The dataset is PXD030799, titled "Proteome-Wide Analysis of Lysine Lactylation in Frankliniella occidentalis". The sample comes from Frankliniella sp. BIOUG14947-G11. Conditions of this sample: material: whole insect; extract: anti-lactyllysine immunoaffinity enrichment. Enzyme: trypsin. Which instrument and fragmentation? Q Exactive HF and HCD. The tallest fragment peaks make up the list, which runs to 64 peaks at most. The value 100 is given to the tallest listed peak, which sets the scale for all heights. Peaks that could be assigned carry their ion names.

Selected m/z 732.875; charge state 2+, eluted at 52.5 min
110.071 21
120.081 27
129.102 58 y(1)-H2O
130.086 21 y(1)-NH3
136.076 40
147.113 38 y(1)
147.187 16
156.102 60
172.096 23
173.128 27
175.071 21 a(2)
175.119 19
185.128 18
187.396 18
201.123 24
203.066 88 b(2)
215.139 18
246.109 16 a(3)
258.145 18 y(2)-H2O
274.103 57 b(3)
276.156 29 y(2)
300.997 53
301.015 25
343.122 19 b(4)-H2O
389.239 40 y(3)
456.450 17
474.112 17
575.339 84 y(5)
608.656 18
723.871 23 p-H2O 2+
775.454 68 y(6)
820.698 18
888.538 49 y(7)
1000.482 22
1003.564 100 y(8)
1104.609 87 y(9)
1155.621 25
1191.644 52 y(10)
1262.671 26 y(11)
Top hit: SDASTDLK[Lactyl]SVLEK
Match probability: 90%
Runners-up: nothing close
PTMs: lactylation on K8 | Share of listed intensity explained: 64% | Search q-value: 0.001 | Precursor neutral mass: 1463.735 Da | Specificity: one end was not made by the enzyme | Order taken from the database: S1-D2, S9-V10